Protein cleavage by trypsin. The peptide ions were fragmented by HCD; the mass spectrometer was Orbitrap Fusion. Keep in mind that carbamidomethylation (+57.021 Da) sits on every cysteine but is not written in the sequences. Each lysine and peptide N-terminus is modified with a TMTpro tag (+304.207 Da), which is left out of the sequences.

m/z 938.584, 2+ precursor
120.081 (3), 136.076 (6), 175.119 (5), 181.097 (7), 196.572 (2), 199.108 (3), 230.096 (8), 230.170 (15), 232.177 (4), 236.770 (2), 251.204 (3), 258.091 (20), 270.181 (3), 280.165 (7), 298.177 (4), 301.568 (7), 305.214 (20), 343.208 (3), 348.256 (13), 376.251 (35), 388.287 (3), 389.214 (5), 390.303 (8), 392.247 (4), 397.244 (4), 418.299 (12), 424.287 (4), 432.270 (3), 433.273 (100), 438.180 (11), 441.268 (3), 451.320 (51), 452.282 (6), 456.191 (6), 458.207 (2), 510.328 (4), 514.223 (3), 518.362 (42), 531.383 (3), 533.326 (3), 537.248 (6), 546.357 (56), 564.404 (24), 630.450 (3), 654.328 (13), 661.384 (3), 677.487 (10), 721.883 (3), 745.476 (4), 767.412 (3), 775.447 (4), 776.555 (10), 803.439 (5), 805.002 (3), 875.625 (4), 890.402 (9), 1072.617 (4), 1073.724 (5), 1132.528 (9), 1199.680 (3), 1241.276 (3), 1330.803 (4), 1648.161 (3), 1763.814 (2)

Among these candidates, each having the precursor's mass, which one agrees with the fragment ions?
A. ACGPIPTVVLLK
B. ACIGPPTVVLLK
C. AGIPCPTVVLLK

The answer is C, AGIPCPTVVLLK.

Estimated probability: 99%
Marked peaks: 433.273 (b2), 546.357 (b3), 451.320 (y1), 518.362 (a3), 376.251 (b1), 564.404 (y2), 258.091 (internal-PC), 305.214 (tag ion), 654.328 (internal-PCPTVV), 348.256 (a1), 677.487 (y3), 776.555 (y4), 230.096 (internal-PC-CO), 280.165 (internal-PTV-H2O), 181.097 (internal-PT-H2O), 456.191 (internal-PCPT), 803.439 (b5), 1073.724 (y7), 1330.803 (y9), 397.244 (internal-PTVV), 510.328 (internal-PTVVL), 775.447 (a5), 298.177 (internal-PTV), 875.625 (y5), 199.108 (internal-PT), 1199.680 (b9), 458.207 (internal-CPTV)